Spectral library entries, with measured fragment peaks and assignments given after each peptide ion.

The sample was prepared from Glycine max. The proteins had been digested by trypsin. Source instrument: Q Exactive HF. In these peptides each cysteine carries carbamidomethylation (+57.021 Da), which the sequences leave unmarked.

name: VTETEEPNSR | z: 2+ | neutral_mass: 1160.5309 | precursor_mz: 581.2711
            peak_mz  relative abundance               label
-----------------------------------------------------------
             84.045                   9           Imm-E-H2O
             84.081                  30
             86.097                  27
             92.358                  10
            101.072                   7
            102.055                  28               Imm-E
            110.072                  31
            114.066                  27
            128.107                  34
            129.102                  44
            130.086                  12
            136.075                  63
            143.118                   6
            147.113                  63
            151.905                   6
            155.118                  12
            171.113                   7
            173.128                  55                  a2
            175.119                  26                  y1
            183.112                  38              b2-H2O
            201.123                  43                  b2
            203.103                  21      internal TE-CO
            203.121                  24
            210.026                   7
            213.086                  10     internal TE-H2O
            218.149                  43
            230.115                   7
            231.098                  27         internal TE
            231.116                  27
            233.112                   8
            241.081                   7
            246.181                   8
            312.158                   7              b3-H2O
            324.119                   7
            334.176                  10
            335.178                  10
            349.189                   9
            350.194                  21
            363.158                   7
            409.244                   6
            456.220                  20              y4-NH3
            473.245                 100                  y4
            482.223                   7
            602.291                  35                  y5
            731.325                  31                  y6
            832.380                  57                  y7
            833.373                  10
            943.415                   8              y8-H2O
            961.427                  45                  y8
           1062.459                  10                  y9
//
Reliability: confident